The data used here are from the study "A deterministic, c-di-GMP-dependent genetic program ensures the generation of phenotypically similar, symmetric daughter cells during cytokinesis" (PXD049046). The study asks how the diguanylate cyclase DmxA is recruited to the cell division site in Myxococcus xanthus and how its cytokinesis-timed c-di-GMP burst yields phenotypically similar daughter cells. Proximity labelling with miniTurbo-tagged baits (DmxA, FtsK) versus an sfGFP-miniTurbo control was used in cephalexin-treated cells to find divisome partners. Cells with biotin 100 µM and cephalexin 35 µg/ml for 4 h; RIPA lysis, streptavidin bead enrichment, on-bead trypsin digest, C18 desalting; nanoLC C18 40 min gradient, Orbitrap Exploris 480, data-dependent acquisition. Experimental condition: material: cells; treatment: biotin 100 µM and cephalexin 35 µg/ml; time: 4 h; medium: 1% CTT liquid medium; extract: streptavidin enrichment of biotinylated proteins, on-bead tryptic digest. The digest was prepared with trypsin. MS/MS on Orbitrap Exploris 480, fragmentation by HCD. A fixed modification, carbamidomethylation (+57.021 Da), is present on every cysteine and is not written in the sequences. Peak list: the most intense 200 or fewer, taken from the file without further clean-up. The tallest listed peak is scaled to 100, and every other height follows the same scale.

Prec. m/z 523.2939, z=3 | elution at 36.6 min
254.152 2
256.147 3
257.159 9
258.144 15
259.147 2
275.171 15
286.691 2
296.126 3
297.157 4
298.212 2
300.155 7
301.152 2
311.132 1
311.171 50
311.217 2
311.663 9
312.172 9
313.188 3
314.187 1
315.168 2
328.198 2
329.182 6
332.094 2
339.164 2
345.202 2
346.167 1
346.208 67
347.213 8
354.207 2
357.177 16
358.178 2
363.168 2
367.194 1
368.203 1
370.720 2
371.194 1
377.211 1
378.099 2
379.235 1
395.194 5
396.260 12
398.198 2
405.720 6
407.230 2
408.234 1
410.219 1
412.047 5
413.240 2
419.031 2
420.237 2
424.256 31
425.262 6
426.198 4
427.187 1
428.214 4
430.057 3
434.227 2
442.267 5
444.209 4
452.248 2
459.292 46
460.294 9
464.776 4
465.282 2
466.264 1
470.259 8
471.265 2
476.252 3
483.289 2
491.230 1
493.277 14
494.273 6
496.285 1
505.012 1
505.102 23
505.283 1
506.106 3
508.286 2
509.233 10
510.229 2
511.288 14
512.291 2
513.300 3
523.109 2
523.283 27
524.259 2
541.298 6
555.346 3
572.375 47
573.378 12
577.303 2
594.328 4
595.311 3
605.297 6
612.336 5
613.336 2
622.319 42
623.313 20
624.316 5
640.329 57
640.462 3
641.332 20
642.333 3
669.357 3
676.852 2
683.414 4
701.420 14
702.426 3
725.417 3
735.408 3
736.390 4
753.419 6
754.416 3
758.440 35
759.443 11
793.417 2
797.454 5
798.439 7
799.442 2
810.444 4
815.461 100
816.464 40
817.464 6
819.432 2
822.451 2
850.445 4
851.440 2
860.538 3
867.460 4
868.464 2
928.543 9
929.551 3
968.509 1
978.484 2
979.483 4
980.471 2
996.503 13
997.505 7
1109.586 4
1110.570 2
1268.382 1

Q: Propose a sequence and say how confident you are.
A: PVNLSELGGELIAQK - confident, 99%

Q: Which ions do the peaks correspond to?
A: 257.159 y2-H2O, 258.144 y2-NH3, 259.147 y2-NH3 iso1, 275.171 y2, 286.691 y5^2+, 297.157 int. NLS-H2O, 298.212 int. LIA, 300.155 int. ELG, 311.171 b3, 312.172 b3 iso1, 313.188 int. IAQ, 315.168 int. NLS, 328.198 y3-H2O, 329.182 y3-NH3, 346.208 y3, 347.213 y3 iso1, 357.177 int. ELGG, 358.178 int. ELGG iso1, 370.720 y7-H2O^2+, 396.260 a4, 407.230 b4-NH3, 413.240 int. GELI, 424.256 b4, 425.262 b4 iso1, 442.267 y4-NH3, 444.209 int. NLSE, 459.292 y4, 460.294 y4 iso1, 464.776 y9^2+, 465.282 y9^2+ iso1, 483.289 a5, 493.277 b5-H2O, 511.288 b5, 512.291 b5 iso1, 555.346 y5-NH3, 572.375 y5, 573.378 y5 iso1, 612.336 a6, 613.336 a6 iso1, 622.319 b6-H2O, 640.329 b6, 641.332 b6 iso1, 642.333 b6 iso2, 683.414 y6-H2O, 701.420 y6, 702.426 y6 iso1, 725.417 a7, 735.408 b7-H2O, 736.390 b7-NH3, 753.419 b7, 754.416 b7 iso1, 758.440 y7, 759.443 y7 iso1, 793.417 b8-NH3, 797.454 y8-H2O, 798.439 y8-NH3, 799.442 y8-NH3 iso1, 810.444 b8, 815.461 y8, 816.464 y8 iso1, 817.464 y8 iso2, 867.460 b9, 868.464 b9 iso1, 928.543 y9, 929.551 y9 iso1, 968.509 a10, 978.484 b10-H2O, 979.483 b10-NH3, 996.503 b10, 997.505 b10 iso1, 1109.586 b11

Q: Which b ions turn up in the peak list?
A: b3, b4, b5, b6, b7, b8, b9, b10 and b11.

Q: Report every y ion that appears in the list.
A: y2, y3, y4, y5, y6, y7, y8 and y9.

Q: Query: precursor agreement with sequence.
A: Calculated m/z 523.2945 implies an error of -1.2 ppm.